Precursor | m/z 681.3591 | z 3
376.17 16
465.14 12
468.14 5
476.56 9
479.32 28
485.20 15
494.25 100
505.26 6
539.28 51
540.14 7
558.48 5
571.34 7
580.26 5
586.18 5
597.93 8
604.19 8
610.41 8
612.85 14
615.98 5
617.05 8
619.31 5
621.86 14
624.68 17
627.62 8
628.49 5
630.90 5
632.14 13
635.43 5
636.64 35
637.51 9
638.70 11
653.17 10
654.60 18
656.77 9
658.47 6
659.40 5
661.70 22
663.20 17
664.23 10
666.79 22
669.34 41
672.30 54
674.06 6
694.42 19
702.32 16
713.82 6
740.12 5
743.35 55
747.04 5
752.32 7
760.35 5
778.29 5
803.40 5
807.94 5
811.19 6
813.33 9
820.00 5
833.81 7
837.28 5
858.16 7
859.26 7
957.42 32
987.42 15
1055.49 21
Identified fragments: y1 = 376.17 | y2 = 539.28 | y3 = 702.32 | y4 = 803.40 | y6 = 987.42 | y6++ = 494.25 | y8++ = 627.62 | b7 = 1055.49 | b11++ = 752.32 | b12++ = 833.81 | y6-H2O++ = 485.20 | b7-H3PO4 = 957.42 | b7-H3PO4++ = 479.32 | b9-H3PO4++ = 571.34 | b10-H3PO4++ = 621.86 | b11-H2O++ = 743.35 | y2 iso1 = 540.14
Matches:
1. (+229.16)-GLEFLS(+79.97)VPSTYYK(+229.16) | 99%
PTMs: a TMT 6/10/11-plex tag on the N-terminus, phosphorylation on S6 and a TMT 6/10/11-plex tag on K13
Formula: C88[13C]8H147N16[15N]2O28P
Theoretical neutral mass: 2041.0579 Da
Mass error: -1.2 ppm
From protein: 4-hydroxyphenylpyruvate dioxygenase (HPD, P32754)
Measured neutral mass: 2041.055 Da
Order taken from the database: G1-L5, S6-V7, P8-S9

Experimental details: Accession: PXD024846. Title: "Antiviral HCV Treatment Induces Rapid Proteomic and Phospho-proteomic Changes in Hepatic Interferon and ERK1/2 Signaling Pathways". Species sampled: Homo sapiens. Recorded for this sample: material: liver biopsy; clinical group: chronic hepatitis C virus infection; treatment: before and after direct-acting antiviral therapy mixed in TMT plex. Analysis was carried out on Orbitrap Fusion. Fragment masses are of low resolution, good to about 0.5 m/z.